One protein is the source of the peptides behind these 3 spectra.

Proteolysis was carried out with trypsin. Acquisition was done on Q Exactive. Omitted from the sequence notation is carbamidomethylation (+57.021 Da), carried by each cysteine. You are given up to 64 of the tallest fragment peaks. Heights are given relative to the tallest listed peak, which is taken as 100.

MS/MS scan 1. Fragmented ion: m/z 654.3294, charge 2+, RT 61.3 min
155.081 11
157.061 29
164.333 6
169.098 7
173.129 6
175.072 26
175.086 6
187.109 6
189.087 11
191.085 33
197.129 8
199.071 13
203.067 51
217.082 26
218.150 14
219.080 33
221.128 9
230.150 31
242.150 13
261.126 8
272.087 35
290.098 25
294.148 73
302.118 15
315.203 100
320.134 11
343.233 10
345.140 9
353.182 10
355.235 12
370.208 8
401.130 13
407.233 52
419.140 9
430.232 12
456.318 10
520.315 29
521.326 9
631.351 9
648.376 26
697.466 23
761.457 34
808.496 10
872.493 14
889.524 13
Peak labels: 175.072 -> a(2); 189.087 -> internal SE-CO; 199.071 -> internal SE-H2O; 203.067 -> b(2); 217.082 -> internal SE; 230.150 -> y(2)-CH4SO; 242.150 -> internal QL; 261.126 -> internal LM[Oxidation]; 272.087 -> b(3)-H2O; 290.098 -> b(3); 294.148 -> y(2); 343.233 -> y(3)-CH4SO; 345.140 -> internal SEQ; 355.235 -> internal LQI; 370.208 -> internal QLQ; 401.130 -> b(4)-H2O; 407.233 -> y(3); 419.140 -> b(4); 456.318 -> y(4)-CH4SO; 520.315 -> y(4); 631.351 -> y(5)-NH3; 648.376 -> y(5); 761.457 -> y(6); 872.493 -> y(7)-NH3; 889.524 -> y(7)
Possible peptides:
1) SDSEQLQILM[Oxidation]K 0.99

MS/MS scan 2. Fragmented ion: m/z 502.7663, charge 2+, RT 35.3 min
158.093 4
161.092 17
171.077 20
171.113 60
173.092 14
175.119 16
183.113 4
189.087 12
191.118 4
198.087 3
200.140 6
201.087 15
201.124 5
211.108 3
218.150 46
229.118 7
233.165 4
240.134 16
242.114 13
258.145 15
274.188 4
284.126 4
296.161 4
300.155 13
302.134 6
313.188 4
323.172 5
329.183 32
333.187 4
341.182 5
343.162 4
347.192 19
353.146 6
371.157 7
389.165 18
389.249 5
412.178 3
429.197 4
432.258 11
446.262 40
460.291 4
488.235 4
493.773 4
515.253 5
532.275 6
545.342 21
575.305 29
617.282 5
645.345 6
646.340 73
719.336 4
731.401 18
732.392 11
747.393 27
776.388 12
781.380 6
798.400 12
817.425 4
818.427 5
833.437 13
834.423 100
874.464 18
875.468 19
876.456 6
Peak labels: 161.092 -> internal ST-CO; 171.077 -> internal ST-H2O; 171.113 -> b(2); 173.092 -> internal TA; 189.087 -> internal ST; 200.140 -> y(2)-H2O; 201.087 -> internal AE; 201.124 -> y(2)-NH3; 211.108 -> internal EV-H2O; 218.150 -> y(2); 229.118 -> internal EV; 240.134 -> b(3)-H2O; 258.145 -> b(3); 284.126 -> internal TAE-H2O; 300.155 -> internal AEV; 302.134 -> internal TAE; 329.183 -> y(3)-H2O; 341.182 -> b(4)-H2O; 347.192 -> y(3); 389.165 -> internal STAE; 429.197 -> internal AEVE; 446.262 -> y(4); 575.305 -> y(5); 646.340 -> y(6); 747.393 -> y(7); 834.423 -> y(8)
Possible peptides:
1) GLSTAEVEAK 0.99

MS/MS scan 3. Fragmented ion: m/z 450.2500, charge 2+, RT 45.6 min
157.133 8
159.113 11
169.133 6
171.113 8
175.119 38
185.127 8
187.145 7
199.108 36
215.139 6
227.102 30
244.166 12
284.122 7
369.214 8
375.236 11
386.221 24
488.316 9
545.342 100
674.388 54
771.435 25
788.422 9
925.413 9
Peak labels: 171.113 -> internal GL; 175.119 -> y(1); 199.108 -> internal PE-CO; 227.102 -> internal PE; 284.122 -> internal PEG; 375.236 -> y(3); 386.221 -> y(7)²⁺; 488.316 -> y(4); 545.342 -> y(5); 674.388 -> y(6); 771.435 -> y(7)
Possible peptides:
1) GAPEGLISR 0.99

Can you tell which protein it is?
P-type sodium-transporting ATPase4 (THAPSDRAFT_204, B8BRF4, Thalassiosira pseudonana).

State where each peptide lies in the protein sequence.
GLSTAEVEAK (30-39), GAPEGLISR (495-503), SDSEQLQILMK (650-660).

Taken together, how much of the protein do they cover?
covered=30; length=1015 residues; coverage=3%